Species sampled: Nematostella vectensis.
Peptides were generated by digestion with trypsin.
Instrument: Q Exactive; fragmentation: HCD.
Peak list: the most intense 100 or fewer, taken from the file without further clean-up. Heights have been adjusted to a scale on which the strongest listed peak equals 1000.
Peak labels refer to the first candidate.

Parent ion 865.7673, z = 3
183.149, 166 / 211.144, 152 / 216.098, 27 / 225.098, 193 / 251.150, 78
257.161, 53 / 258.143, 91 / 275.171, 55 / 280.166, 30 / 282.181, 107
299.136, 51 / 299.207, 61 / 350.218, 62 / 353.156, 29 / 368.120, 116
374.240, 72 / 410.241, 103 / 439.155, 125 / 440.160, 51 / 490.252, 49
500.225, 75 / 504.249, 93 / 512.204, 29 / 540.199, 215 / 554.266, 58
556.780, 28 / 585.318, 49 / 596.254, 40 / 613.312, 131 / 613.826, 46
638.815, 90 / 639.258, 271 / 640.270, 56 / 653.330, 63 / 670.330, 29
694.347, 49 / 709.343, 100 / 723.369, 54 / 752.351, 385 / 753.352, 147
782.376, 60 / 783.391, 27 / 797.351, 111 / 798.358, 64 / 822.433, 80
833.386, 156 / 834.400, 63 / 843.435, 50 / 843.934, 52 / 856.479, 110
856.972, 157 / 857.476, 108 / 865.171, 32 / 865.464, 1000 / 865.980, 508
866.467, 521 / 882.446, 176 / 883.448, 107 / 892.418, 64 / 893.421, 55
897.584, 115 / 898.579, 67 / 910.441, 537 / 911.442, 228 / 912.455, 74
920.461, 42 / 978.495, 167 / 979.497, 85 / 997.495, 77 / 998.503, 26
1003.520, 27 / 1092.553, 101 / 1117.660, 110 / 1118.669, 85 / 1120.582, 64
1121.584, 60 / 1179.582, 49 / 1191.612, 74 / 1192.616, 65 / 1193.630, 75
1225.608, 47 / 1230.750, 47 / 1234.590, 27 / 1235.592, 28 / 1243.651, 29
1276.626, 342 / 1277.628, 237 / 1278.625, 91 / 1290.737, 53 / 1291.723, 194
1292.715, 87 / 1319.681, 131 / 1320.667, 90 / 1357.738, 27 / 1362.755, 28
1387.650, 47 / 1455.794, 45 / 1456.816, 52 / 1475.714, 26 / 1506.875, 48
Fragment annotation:
* 910.441 = b7
* 1276.626 = y11
* 1277.628 = y11 isotope
* 911.442 = b7 isotope
* 882.446 = a7
* 978.495 = y8
* 1319.681 = b11
* 797.351 = b6
* 282.181 = PIA internal
* 883.448 = a7 isotope
* 410.241 = PIAQ internal
* 1092.553 = y9
* 504.249 = b8²⁺
* 258.143 = y2-H2O
* 1278.625 = y11 2nd isotope
* 638.815 = y11²⁺
* 979.497 = y8 isotope
* 1193.630 = b10 2nd isotope
* 1191.612 = b10
* 1192.616 = b10 isotope
* 1120.582 = b9
* 798.358 = b6 isotope
* 892.418 = b7-H2O
* 653.330 = y5
* 1121.584 = b9 isotope
* 782.376 = y6
* 554.266 = y4
* 893.421 = b7-H2O isotope
* 843.934 = y15²⁺ isotope
* 299.136 = PSN internal
* 843.435 = y15²⁺
* 1179.582 = y10
* 1225.608 = y21-NH3²⁺
* 1387.650 = y12-NH3
* 1475.714 = y13
Interpretation: QREYYGIPIAQPSNPVEVMFEK 0.99
Precursor error: -1.5 ppm; Intensity explained: 35%; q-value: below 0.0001; From protein: Glutathione S-transferase kappa (NEMVEDRAFT_v1g244928, A7SFL2); Organism: Nematostella vectensis; Observed mass: 2594.280 Da